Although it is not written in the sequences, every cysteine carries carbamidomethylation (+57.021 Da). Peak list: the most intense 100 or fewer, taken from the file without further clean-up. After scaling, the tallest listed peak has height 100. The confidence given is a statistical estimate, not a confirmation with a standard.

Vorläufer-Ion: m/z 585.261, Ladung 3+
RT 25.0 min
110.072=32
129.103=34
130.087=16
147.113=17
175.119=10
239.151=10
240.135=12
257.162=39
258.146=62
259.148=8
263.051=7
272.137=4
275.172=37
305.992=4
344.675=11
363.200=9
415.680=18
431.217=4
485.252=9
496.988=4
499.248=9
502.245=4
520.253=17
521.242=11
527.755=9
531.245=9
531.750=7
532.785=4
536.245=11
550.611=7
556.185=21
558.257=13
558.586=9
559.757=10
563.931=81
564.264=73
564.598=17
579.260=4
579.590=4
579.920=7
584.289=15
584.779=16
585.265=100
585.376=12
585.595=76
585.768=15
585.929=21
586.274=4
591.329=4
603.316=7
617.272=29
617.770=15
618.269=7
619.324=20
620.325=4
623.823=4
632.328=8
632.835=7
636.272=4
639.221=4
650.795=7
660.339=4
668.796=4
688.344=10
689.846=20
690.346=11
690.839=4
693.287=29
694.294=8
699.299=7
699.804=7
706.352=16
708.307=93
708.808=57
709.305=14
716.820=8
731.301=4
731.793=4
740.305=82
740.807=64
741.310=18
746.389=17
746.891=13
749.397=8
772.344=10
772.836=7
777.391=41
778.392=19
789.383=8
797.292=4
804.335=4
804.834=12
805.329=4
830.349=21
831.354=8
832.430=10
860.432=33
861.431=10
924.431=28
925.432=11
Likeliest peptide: RDFTVSAM[Oxidation]HGDMDQK
ID confidence: high, 99%
Formula: C71H112N22O26S2
Intensity explained: 68%
Cleavages seen: 11 of 14
From protein: Eukaryotic initiation factor 4A-I (EIF4A1, P60842)
Location: 295-309
Taxon: Homo sapiens
Observed mass: 1752.761 Da
Stretches of unproven order: R1-D2, F3-T4, M12-D13
Fragment matches: 110.072 imm. H, 129.103 y_1-H2O, 130.087 y_1-NH3, 147.113 y_1, 257.162 y_2-H2O, 258.146 y_2-NH3, 259.148 y_2-NH3 isotope, 272.137 b_2, 275.172 y_2, 344.675 b_6-H2O++, 415.680 y_7++, 502.245 b_4-H2O, 520.253 b_4, 521.242 y_4, 531.245 b_9++, 531.750 b_9++ isotope, 559.757 b_10++, 563.931 p-CH4SO+++, 564.264 p-CH4SO+++ isotope, 564.598 p-CH4SO+++ 2nd isotope, 579.260 p-H2O+++, 579.590 p-H2O+++ isotope, 579.920 p-H2O+++ 2nd isotope, 585.265 p+++, 585.595 p+++ isotope, 585.929 p+++ 2nd isotope, 591.329 a_5, 617.272 b_11++, 617.770 b_11++ isotope, 618.269 b_11++ 2nd isotope, 619.324 b_5, 620.325 b_5 isotope, 636.272 y_5, 688.344 b_6-H2O, 693.287 y_6, 694.294 y_6 isotope, 706.352 b_6, 731.301 b_13-H2O++, 731.793 b_13-NH3++, 740.305 b_13++, 740.807 b_13++ isotope, 741.310 b_13++ 2nd isotope, 749.397 a_7, 777.391 b_7, 778.392 b_7 isotope, 804.335 b_14++, 830.349 y_7, 831.354 y_7 isotope, 860.432 b_8-CH4SO, 861.431 b_8-CH4SO isotope, 924.431 b_8, 925.432 b_8 isotope

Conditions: The sample is from Homo sapiens. Fragmentation was done with HCD.